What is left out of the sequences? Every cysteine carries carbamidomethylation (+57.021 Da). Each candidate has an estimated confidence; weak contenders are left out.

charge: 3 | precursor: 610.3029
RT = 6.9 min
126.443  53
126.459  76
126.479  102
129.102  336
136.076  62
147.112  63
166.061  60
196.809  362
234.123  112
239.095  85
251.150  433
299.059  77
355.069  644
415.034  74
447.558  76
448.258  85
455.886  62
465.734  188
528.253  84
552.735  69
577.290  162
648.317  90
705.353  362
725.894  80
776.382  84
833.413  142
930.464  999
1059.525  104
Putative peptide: LHNYNKEPGAGAESSVR, 0.99
Modified residues: none
Chemical formula: C77H121N25O27
Explained intensity: 53%
Cleavages seen: 9 of 16
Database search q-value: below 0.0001
Source protein: Protein kinase domain-containing protein (SMACR_04710, A0A8S8ZVJ7)
Organism: Sordaria macrospora
Precursor neutral mass: 1827.887 Da
Fragment matches:
448.258: y4
577.290: y5 +E
705.353: y7 +GA
776.382: y8 +A
833.413: y9 +G
930.464: y10 +P
465.734: y10^2+
1059.525: y11 +E
251.150: b2 +LH
528.253: b4 +NY
136.076: imm(Y)

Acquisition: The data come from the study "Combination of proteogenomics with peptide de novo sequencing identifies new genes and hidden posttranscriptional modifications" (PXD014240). The sample originates from Sordaria macrospora. Sample conditions: strain: R19027 (wild type); genotype: wild type; genome: PRJNA391581; material: mycelium; time: 7 days; medium: BMM liquid medium; method: trypsin digestion, pH 8. Protein cleavage by trypsin.